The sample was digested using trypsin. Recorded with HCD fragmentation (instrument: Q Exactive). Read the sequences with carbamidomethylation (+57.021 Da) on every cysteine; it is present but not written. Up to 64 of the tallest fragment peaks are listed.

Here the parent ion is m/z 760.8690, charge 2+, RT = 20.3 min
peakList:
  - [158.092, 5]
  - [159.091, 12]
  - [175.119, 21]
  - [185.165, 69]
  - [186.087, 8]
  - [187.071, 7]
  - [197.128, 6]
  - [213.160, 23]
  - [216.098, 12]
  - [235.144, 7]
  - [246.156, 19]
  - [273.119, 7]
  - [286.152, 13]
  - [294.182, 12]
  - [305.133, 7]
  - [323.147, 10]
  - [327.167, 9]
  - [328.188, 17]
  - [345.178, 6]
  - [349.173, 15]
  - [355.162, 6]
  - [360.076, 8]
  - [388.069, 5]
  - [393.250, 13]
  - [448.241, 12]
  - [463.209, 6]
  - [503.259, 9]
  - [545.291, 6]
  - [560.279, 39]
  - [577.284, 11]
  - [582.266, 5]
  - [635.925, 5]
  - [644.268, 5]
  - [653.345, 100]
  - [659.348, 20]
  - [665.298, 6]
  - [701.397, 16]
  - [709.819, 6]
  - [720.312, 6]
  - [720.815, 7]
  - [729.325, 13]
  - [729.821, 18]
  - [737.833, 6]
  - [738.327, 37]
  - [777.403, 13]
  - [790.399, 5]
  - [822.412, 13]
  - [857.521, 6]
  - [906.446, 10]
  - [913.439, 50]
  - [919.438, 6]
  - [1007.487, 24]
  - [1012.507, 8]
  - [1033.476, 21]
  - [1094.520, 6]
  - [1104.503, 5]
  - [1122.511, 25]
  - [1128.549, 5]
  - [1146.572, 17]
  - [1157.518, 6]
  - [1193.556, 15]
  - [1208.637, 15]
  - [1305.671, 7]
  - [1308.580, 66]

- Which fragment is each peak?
    185.165 a2
  213.160 b2
  328.188 b3
  349.173 y3
  448.241 y4
  577.284 y5
  777.403 y7
  906.446 y8
  1007.487 y9
  1104.503 y10-H2O
  1122.511 y10
  1193.556 y11
  1308.580 y12

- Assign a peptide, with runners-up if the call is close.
  LVDADTETVEVSDK [very high, 99%]
Probable co-eluting peptide: ESGVINEENIAESK, charge 2, m/z 759.87; its peaks: y7 790.399, y8 919.438, y9 1033.476, y10 1146.572